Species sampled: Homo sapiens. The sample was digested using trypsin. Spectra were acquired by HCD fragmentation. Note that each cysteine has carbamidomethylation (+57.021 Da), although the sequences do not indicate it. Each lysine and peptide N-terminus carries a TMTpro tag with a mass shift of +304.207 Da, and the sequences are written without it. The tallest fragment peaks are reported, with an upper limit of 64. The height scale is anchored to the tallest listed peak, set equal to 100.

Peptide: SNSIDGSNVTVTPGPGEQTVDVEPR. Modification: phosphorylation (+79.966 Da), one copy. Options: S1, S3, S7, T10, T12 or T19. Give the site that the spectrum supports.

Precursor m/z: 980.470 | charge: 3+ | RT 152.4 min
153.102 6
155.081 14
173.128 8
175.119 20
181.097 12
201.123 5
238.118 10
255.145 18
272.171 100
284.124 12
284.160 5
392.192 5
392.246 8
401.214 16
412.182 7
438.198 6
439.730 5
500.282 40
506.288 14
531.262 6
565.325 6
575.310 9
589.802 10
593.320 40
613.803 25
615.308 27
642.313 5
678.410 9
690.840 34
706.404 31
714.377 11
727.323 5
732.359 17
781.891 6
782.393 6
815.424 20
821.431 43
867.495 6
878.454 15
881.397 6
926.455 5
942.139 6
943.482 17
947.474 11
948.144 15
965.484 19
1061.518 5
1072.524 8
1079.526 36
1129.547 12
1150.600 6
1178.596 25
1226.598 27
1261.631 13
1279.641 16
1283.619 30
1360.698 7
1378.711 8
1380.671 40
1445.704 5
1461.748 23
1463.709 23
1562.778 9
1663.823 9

It is T12, and not T10, that fits b10 at 1279.641 and b11 at 1378.711. For b7 at 965.484, b8 at 1079.526 and b9 at 1178.596, T12 gives a match and placement on S7 gives none. Checked against y13^2 at 690.840, y12 at 1283.619 and y13 at 1380.671: T12 fits, no fit for T19. With the modification at T12, the peptide reads SNSIDGSNVTVT(+79.97)PGPGEQTVDVEPR.

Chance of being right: 99%
Fragment assignments:
272.171 → y2
821.431 → b5
1380.671 → y13
500.282 → y4
593.320 → b3
1079.526 → b8
690.840 → y13^2
706.404 → b4
1283.619 → y12
1226.598 → y11
615.308 → y5
613.803 → y11^2
1178.596 → b9
1461.748 → b12-98
1463.709 → y14-98
815.424 → y7
175.119 → y1
965.484 → b7
255.145 → y2-17
732.359 → y14-98^2
943.482 → y8
1279.641 → b10
401.214 → y3
878.454 → b6
155.081 → int PG
506.288 → b2
1261.631 → b10-18
284.124 → int PGE
1129.547 → y10
714.377 → y6
947.474 → b7-18
678.410 → a4
1663.823 → y16-98
1562.778 → y15-98
575.310 → b3-18
392.246 → b1
1072.524 → y9
173.128 → int SI-28
1378.711 → b11
412.182 → int PGEQ
1360.698 → b11-18
1150.600 → a9
782.393 → y15-98^2+i
565.325 → a3
781.891 → y15-98^2
881.397 → y16^2
438.198 → int PGPGE
201.123 → int SI
642.313 → y12^2
926.455 → y8-17
1061.518 → b8-18